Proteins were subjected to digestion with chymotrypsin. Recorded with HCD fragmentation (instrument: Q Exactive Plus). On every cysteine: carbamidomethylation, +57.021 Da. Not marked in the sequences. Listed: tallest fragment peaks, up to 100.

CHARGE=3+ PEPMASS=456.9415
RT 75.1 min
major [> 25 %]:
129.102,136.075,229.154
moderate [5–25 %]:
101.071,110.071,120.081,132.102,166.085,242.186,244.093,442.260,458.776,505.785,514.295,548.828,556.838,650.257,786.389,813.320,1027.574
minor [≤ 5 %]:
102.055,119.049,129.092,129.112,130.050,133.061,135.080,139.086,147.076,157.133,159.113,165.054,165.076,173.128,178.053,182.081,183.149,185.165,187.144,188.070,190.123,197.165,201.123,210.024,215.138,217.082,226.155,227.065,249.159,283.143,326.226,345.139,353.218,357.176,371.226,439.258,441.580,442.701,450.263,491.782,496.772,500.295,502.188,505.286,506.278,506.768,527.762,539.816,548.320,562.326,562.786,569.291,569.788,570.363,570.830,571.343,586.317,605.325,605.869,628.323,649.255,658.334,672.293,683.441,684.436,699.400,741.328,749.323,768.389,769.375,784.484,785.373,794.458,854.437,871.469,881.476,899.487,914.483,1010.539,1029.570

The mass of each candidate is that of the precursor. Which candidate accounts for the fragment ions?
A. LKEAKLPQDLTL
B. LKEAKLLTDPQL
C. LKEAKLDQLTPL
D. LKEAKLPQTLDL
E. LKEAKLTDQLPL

E

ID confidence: 99%
Peak identities: {"132.102": "y1 +L", "229.154": "y2 +P", "242.186": "b2 +LK", "371.226": "b3 +E", "442.260": "b4 +A", "570.363": "b5 +K", "683.441": "b6 +L", "784.484": "b7 +T", "450.263": "b8 2+ +D", "1027.574": "b9 +Q", "514.295": "b9 2+", "570.830": "b10 2+ +L", "353.218": "b3-H2O", "1010.539": "b9-NH3", "505.286": "b9-H2O 2+", "505.785": "b9-NH3 2+", "562.326": "b10-NH3 2+", "345.139": "int. TDQ", "357.176": "int. DQL", "101.071": "imm. Q", "102.055": "imm. E"}